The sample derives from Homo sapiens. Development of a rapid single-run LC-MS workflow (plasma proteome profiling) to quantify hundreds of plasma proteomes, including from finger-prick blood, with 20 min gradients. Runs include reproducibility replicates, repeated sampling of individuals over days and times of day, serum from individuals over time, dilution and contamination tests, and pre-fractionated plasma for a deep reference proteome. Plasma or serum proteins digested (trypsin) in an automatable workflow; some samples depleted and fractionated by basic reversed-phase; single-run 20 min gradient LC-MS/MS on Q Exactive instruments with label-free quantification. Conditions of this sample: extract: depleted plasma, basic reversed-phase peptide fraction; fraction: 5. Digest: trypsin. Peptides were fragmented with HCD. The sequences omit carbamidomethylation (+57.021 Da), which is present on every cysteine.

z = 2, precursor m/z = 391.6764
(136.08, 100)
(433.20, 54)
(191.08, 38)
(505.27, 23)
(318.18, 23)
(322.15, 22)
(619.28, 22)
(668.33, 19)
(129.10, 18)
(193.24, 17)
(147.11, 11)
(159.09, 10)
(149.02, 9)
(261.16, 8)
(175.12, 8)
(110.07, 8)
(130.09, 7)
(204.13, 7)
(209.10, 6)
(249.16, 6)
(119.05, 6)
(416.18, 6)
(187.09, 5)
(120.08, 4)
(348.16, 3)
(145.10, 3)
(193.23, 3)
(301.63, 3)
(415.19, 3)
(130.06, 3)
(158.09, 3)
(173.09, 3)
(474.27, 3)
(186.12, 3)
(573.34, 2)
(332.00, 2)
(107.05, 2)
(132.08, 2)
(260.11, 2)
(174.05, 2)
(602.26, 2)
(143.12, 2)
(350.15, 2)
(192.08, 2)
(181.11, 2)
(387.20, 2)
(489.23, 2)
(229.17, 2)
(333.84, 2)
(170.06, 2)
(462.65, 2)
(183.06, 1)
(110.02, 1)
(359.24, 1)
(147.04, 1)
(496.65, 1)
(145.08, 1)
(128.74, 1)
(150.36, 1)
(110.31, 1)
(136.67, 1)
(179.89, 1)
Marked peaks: 147.11: y1 +K; 204.13: y2 +G; 261.16: y3 +G; 318.18: y4 +G; 433.20: y5 +N[Deamidated]; 619.28: y6 +W; 350.15: b2 +YW; 129.10: y1-H2O; 130.09: y1-NH3; 186.12: y2-H2O; 416.18: y5-NH3; 602.26: y6-NH3; 301.63: y6-NH3²⁺; 322.15: a2; 136.08: imm Y; 159.09: imm W
Leading candidate: YWN[Deamidated]GGGK
Confidence: 99%
Elemental formula: C36H47N9O11
Monoisotopic mass: 781.3395 Da
Cleavages seen: 6 of 6
Protein match: Contactin-3 (CNTN3, Q9P232)
Stretches of unproven order: none